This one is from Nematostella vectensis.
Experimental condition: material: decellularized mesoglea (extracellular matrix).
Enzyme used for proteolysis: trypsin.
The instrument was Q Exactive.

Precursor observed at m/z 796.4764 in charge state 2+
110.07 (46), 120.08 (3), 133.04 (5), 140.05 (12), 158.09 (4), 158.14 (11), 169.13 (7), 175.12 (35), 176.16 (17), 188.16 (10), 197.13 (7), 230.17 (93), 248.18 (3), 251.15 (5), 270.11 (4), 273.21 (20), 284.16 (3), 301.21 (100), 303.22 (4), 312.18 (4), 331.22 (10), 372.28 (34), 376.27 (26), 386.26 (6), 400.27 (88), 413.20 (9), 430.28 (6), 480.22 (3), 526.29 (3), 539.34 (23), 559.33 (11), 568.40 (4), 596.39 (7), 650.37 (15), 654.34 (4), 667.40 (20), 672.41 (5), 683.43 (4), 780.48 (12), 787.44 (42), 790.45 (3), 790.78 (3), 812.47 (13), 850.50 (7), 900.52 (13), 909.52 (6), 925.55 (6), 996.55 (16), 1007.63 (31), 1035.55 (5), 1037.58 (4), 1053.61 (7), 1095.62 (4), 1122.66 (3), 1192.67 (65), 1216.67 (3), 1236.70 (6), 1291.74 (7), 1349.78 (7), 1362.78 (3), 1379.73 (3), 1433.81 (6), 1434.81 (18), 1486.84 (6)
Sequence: [+229.1629]-AVPVSEIQYK[+229.1629]
Assignment confidence: 99%
Mods: a TMT 6/10/11-plex tag on the N-terminus and a TMT 6/10/11-plex tag on K10; Chemical formula: C68[13C]8H124N14[15N]2O20; Calculated monoisotopic mass: 1590.9387 Da; Matched intensity: 62%; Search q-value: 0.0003; Taxon: Nematostella vectensis; Neutral mass: 1590.938 Da; Order not shown by the fragments: none
Annotation:
110.07 46 unknown
120.08 3 unknown
133.04 5 unknown
140.05 12 unknown
158.09 4 unknown
158.14 11 unknown
169.13 7 int(VP-CO)
175.12 35 unknown
176.16 17 unknown
188.16 10 unknown
197.13 7 int(VP)
230.17 93 tag ion
248.18 3 unknown
251.15 5 unknown
270.11 4 unknown
273.21 20 a1
284.16 3 int(PVS)
301.21 100 b1
303.22 4 unknown
312.18 4 unknown
331.22 10 unknown
372.28 34 a2
376.27 26 y1
386.26 6 unknown
400.27 88 b2
413.20 9 int(PVSE)
430.28 6 unknown
480.22 3 unknown
526.29 3 int(PVSEI)
539.34 23 y2
559.33 11 unknown
568.40 4 a4
596.39 7 b4
650.37 15 y3-NH3
654.34 4 int(PVSEIQ)
667.40 20 y3
672.41 5 unknown
683.43 4 b5
780.48 12 y4
787.44 42 unknown
790.45 3 unknown
790.78 3 unknown
812.47 13 b6
850.50 7 unknown
900.52 13 unknown
909.52 6 y5
925.55 6 b7
996.55 16 y6
1007.63 31 unknown
1035.55 5 unknown
1037.58 4 unknown
1053.61 7 b8
1095.62 4 y7
1122.66 3 unknown
1192.67 65 y8
1216.67 3 b9
1236.70 6 unknown
1291.74 7 y9
1349.78 7 unknown
1362.78 3 unknown
1379.73 3 unknown
1433.81 6 unknown
1434.81 18 unknown
1486.84 6 unknown